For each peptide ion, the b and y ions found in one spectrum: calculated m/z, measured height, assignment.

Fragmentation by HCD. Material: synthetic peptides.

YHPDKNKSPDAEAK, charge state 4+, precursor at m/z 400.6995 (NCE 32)
* 147.1128, 25 <y1>
* 209.6185, 2 <y4^2+>
* 218.1499, 46 <y2>
* 301.1295, 100 <b2>
* 315.6583, 15 <y6^2+>
* 324.1629, 2 <b8^3+>
* 347.1925, 9 <y3>
* 359.1743, 1 <y7^2+>
* 394.8561, 1 <b10^3+>
* 398.1823, 1 <b3>
* 418.2296, 24 <y4>
* 423.2218, 2 <y8^2+>
* 433.8895, 6 <y12^3+>
* 442.2247, 4 <b7^2+>
* 479.5758, 3 <y13^3+>
* 480.2433, 3 <y9^2+>
* 485.7407, 3 <b8^2+>
* 513.2092, 3 <b4>
* 533.2566, 15 <y5>
* 534.2671, 4 <b9^2+>
* 544.2908, 3 <y10^2+>
* 591.7805, 1 <b10^2+>
* 601.8042, 4 <y11^2+>
* 630.3093, 24 <y6>
* 650.3306, 4 <y12^2+>
* 717.3414, 11 <y7>
* 845.4363, 2 <y8>
* 883.4421, 1 <b7>

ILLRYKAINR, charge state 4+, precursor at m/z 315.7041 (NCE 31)
* 175.1190, 25 <y1>
* 201.6266, 1 <y3^2+>
* 227.1754, 3 <b2>
* 289.1619, 36 <y2>
* 345.2137, 8 <y8^3+>
* 382.9084, 18 <y9^3+>
* 402.2459, 44 <y3>
* 460.7749, 27 <y7^2+>
* 473.2831, 59 <y4>
* 517.3169, 100 <y8^2+>
* 601.3780, 5 <y5>
* 764.4413, 8 <y6>

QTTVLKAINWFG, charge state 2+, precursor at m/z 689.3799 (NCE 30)
* 223.1077, 100 <y2>
* 230.1135, 48 <b2>
* 331.1612, 9 <b3>
* 409.1870, 13 <y3>
* 430.2296, 10 <b4>
* 543.3137, 11 <b5>
* 578.3297, 10 <b10^2+>
* 742.4457, 17 <b7>
* 835.4461, 26 <y7>
* 855.5298, 20 <b8>
* 948.5302, 20 <y8>
* 969.5728, 26 <b9>
* 1047.5986, 7 <y9>
* 1148.6462, 21 <y10>
* 1155.6521, 20 <b10>

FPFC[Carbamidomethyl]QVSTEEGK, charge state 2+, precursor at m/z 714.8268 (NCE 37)
* 147.1128, 33 <y1>
* 204.1343, 82 <y2>
* 245.1284, 98 <b2>
* 333.1768, 38 <y3>
* 392.1969, 12 <b3>
* 462.2195, 19 <y4>
* 519.2321, 8 <y9^2+>
* 552.2275, 11 <b4>
* 563.2672, 34 <y5>
* 641.2926, 22 <y11^2+>
* 650.2991, 100 <y6>
* 680.2861, 12 <b5>
* 749.3676, 50 <y7>
* 779.3545, 9 <b6>
* 877.4261, 37 <y8>
* 1037.4568, 68 <y9>
* 1184.5253, 43 <y10>